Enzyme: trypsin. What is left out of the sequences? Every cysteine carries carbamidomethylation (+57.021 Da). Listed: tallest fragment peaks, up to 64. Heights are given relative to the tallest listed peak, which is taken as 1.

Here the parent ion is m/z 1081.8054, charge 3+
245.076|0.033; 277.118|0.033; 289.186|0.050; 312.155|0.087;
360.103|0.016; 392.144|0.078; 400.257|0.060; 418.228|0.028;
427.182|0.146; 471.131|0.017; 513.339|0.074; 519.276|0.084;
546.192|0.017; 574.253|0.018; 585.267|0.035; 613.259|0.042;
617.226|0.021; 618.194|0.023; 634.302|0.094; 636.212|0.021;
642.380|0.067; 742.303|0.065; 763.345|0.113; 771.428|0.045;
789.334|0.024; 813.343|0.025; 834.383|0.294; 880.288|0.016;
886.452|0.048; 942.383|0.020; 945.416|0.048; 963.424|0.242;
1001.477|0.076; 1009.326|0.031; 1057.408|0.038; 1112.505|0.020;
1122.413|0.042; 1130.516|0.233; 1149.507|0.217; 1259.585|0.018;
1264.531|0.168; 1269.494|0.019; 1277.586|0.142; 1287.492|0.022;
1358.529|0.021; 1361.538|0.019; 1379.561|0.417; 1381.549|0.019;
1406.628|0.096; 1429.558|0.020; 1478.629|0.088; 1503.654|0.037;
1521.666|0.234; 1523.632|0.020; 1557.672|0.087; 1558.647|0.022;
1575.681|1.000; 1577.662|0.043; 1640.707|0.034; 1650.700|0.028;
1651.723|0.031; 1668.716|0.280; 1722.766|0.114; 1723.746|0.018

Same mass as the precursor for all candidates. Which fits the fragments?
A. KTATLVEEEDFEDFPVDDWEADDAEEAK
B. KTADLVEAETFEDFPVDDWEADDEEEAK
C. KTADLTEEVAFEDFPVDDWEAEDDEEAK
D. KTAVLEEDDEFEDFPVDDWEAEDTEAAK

Candidate D, KTAVLEEDDEFEDFPVDDWEAEDTEAAK.

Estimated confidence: 99%
Matched peaks:
- 245.076: int(ED)
- 277.118: int(EF)
- 289.186: y3
- 312.155: int(PVD)
- 360.103: int(EDD)
- 392.144: int(DEF)
- 400.257: b4
- 418.228: y4
- 427.182: int(PVDD)
- 513.339: b5
- 519.276: y5
- 613.259: int(PVDDW)
- 634.302: y6
- 642.380: b6
- 742.303: int(PVDDWE)
- 763.345: y7
- 771.428: b7
- 834.383: y8
- 886.452: b8
- 945.416: y9-H2O
- 963.424: y9
- 1001.477: b9
- 1112.505: b10-H2O
- 1130.516: b10
- 1149.507: y10
- 1259.585: b11-H2O
- 1264.531: y11
- 1277.586: b11
- 1361.538: y12-H2O
- 1379.561: y12
- 1406.628: b12
- 1478.629: y13
- 1503.654: b13-H2O
- 1521.666: b13
- 1557.672: y14-H2O
- 1558.647: y14-NH3
- 1575.681: y14
- 1650.700: b14-H2O
- 1668.716: b14